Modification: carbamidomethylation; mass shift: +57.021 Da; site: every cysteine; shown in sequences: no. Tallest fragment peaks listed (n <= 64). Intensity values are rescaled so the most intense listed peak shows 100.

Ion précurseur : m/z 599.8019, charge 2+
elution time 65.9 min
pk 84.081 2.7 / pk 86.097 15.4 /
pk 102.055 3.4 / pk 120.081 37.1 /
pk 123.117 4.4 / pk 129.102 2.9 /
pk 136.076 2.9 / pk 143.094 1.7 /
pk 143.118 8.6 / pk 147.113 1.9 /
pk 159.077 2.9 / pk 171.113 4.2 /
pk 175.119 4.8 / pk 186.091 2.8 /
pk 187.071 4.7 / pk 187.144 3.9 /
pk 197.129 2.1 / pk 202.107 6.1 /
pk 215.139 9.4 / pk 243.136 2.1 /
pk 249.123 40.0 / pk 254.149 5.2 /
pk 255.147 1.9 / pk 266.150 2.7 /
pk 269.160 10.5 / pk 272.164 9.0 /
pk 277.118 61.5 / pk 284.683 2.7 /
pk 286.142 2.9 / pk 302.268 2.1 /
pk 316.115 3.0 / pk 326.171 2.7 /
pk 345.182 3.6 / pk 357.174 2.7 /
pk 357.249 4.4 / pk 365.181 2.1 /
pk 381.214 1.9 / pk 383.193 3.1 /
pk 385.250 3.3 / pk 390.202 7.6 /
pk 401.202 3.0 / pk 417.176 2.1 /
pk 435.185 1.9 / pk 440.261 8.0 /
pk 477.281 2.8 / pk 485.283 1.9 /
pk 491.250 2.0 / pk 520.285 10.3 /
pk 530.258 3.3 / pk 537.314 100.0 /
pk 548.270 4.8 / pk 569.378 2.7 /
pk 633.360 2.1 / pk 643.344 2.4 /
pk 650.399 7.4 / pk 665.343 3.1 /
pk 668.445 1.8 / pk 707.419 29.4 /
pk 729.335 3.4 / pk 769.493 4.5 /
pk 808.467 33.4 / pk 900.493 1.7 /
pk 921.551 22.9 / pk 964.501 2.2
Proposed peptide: AVDAIFM(ox)M(ox)LR (90%)
Chemical formula: C52H87N13O15S2 | Share of listed intensity explained: 15% | Bond coverage: 5 of 9 | Protein: Obg-like ATPase 1 (OLA1, D8LSE9) | Residues: 117-126
Peak annotations: 86.097 is imm. L/I | 120.081 is imm. F | 143.118 is a2 | 171.113 is b2 | 175.119 is y1 | 286.142 is b3 | 357.174 is b4 | 365.181 is y5++ | 665.343 is y5-CH4SO | 729.335 is y5

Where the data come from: Sample organism: Ectocarpus siliculosus. Conditions of this sample: strain: Ec32; material: histones from isolated nuclei; extract: acid-extracted histones, SDS-PAGE gel band, protease digest. For digestion, trypsin was used. Tandem mass spectra were obtained on Q Exactive HF-X by means of HCD fragmentation.